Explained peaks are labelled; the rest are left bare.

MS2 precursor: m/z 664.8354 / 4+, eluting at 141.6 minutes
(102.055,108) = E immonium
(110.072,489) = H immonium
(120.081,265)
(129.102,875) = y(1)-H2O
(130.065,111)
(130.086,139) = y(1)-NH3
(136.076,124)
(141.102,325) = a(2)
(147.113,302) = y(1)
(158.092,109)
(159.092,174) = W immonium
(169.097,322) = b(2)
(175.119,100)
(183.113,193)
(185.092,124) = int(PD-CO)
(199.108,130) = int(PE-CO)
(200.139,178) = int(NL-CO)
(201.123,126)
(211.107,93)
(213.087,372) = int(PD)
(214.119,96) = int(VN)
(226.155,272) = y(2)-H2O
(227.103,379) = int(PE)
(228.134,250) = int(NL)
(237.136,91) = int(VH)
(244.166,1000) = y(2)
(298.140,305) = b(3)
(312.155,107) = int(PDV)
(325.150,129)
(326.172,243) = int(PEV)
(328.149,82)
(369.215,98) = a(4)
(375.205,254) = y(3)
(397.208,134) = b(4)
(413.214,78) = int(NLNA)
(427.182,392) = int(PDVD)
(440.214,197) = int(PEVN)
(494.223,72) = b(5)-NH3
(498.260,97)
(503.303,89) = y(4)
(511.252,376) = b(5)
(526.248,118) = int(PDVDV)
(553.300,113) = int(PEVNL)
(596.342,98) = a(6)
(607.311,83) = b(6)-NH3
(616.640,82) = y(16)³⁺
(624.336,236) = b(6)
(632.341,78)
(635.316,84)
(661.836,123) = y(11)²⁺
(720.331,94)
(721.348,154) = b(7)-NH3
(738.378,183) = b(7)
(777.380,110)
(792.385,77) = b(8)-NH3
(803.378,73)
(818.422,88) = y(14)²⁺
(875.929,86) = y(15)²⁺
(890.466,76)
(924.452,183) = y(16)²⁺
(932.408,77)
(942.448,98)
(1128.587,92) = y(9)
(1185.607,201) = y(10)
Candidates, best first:
* APEVNLNAPDVDVHGPDWNLKMPK [99%]
PTMs: none | Explained intensity: 82% | Residues the ladder does not order: A1-P2, V11-V13, P16-L20

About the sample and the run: Source species: Homo sapiens. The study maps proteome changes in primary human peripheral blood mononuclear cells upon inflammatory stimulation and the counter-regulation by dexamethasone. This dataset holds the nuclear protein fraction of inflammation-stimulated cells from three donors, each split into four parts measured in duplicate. Sample conditions: material: peripheral blood mononuclear cells; treatment: inflammatory stimulation; extract: nuclear proteins; method: Q Exactive LC-MS/MS. The digesting enzyme was trypsin. For these spectra the fragmentation method was HCD.